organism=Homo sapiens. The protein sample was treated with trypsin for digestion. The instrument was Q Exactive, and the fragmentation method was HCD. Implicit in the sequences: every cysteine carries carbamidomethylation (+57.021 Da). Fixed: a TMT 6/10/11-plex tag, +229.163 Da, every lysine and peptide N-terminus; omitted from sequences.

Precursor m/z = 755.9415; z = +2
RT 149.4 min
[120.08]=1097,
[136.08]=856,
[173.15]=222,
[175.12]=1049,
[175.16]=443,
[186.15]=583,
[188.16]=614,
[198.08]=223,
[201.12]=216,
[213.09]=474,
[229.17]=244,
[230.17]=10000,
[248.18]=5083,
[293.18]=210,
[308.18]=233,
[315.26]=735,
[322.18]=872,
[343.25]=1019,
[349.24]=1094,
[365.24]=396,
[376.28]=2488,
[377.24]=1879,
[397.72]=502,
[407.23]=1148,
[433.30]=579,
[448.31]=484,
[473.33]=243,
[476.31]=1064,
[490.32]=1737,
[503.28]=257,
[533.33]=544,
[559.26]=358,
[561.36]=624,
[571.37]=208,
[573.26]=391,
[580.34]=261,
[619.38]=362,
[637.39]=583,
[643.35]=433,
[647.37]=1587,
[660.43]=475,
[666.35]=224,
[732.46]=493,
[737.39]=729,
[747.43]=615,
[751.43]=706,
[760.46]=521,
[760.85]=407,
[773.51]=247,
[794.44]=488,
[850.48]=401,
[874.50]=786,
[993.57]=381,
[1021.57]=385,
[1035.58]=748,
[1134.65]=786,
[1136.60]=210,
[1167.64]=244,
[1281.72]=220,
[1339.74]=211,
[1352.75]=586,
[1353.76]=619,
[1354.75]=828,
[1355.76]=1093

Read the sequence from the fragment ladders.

Precursor m/z = 755.9415, charge = 2+, neutral mass = 1509.868 Da.

With water plus a proton (19.018) as the starting point, the y ladder from the C-terminus reads:
y1 376.28: +357.26 = K(+229.16)
y2 490.32: +114.04 = N
y3 637.39: +147.07 = F
y4 751.43: +114.04 = N
y? 1035.58: +284.15 = a mass that would fit Q + R
y? 1134.65: +99.07 = V
Between the last y ion and the whole peptide (MH+): 376.23 = F with the terminal +229.16

b fragments, read from the N-terminus, starting with one proton (1.007):
b1 377.24: +376.23 = F with the terminal +229.16
b2 476.31: +99.07 = V
b3 533.33: +57.02 = G
b4 647.37: +114.04 = N
b5 760.46: +113.09 = L/I
b6 874.50: +114.04 = N
b7 1021.57: +147.07 = F
What is left from the last b ion to MH+ less water: 471.30 = a mass that would fit K(+229.16) + N

Calculated mass 1509.871 Da; matched peptide FVGNLNFNK. These steps cannot tell L from I.

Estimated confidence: confident
Ions assigned: 120.08 (imm. F), 230.17 (cleaved tag), 349.24 (a1), 376.28 (y1), 377.24 (b1), 448.31 (a2), 476.31 (b2), 490.32 (y2), 533.33 (b3), 619.38 (y3-H2O), 637.39 (y3), 647.37 (b4), 732.46 (a5), 747.43 (prec-NH3 2+), 751.43 (y4), 760.46 (b5), 874.50 (b6), 993.57 (a7), 1021.57 (b7), 1035.58 (y7), 1134.65 (y8)